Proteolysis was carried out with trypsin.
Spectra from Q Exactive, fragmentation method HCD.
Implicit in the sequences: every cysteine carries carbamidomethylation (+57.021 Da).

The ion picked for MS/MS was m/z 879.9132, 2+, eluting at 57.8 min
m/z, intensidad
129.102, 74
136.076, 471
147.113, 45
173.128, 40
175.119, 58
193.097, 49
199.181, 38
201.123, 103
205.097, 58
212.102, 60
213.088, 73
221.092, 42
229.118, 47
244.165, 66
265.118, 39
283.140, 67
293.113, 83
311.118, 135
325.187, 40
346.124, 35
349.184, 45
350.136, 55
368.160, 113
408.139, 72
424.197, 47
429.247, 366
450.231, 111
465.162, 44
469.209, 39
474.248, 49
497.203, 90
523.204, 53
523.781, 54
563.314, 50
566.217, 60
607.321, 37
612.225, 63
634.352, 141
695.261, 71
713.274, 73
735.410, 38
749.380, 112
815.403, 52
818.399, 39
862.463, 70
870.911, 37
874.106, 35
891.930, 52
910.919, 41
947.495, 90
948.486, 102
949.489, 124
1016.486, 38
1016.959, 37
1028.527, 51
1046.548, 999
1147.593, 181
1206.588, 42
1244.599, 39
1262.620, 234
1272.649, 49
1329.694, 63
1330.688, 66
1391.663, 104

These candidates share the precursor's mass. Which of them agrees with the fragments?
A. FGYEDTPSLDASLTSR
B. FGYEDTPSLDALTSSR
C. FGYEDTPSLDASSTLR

It's B: FGYEDTPSLDALTSSR. Matched ions (b and y): 16 for A, 18 for B and 16 for C.

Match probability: 99%
Peak assignments: y10 at 1046.55, imm Y at 136.08, y12 at 1262.62, y11 at 1147.59, y6 at 634.35, y9 at 949.49, b3 at 368.16, y7 at 749.38, y4 at 450.23, y13 at 1391.66, int SL at 201.12, b4 at 497.20, int YE at 293.11, b6 at 713.27, int YED at 408.14, b6-H2O at 695.26, y8 at 862.46, b5 at 612.23, b2 at 205.10, y1 at 175.12, int GYE at 350.14, y10++ at 523.78, y10-H2O at 1028.53, y5 at 563.31, int GY-CO at 193.10, int LD at 229.12, y3 at 349.18, int GYED at 465.16, int GY at 221.09, int SL-CO at 173.13, int YE-CO at 265.12, a4 at 469.21, prec-H2O++ at 870.91, int EDT at 346.12